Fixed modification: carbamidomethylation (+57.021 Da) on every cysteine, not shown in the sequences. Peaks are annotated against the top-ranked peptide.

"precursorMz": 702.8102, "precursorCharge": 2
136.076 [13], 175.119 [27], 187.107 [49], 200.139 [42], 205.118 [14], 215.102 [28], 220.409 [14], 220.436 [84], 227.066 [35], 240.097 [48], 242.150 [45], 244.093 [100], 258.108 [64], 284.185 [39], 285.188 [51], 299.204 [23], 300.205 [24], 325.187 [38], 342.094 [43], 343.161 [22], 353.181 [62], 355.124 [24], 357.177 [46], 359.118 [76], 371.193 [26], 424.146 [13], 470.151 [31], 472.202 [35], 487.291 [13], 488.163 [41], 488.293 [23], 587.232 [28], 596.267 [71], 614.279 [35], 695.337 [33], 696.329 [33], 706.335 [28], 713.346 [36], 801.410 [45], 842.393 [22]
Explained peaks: 359.118 internal-DQD; 596.267 b5-18; 258.108 b2; 353.181 b3-18; 187.107 y2-18; 240.097 b2-18; 357.177 internal-IQD; 488.163 internal-EDQD; 713.346 b6; 472.202 internal-QDVE; 614.279 b5; 695.337 b6-18; 371.193 b3; 343.161 internal-QDV; 842.393 b7; 205.118 y2
Proposed peptide: EQIQDVEDQDVS
Estimated confidence: firm
Not ruled out: none
Elemental formula: C56H89N15O27
Theoretical neutral mass: 1403.6052 Da
Bonds covered: 6 of 11
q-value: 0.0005
Precursor neutral mass: 1403.606 Da

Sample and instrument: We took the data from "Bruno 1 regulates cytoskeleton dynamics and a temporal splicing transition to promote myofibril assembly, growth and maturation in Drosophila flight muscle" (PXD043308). Source organism: Drosophila melanogaster. Conditions of this sample: material: flight muscle. Enzymatic digestion was performed using trypsin. Instrument = Q Exactive HF; fragmentation = HCD.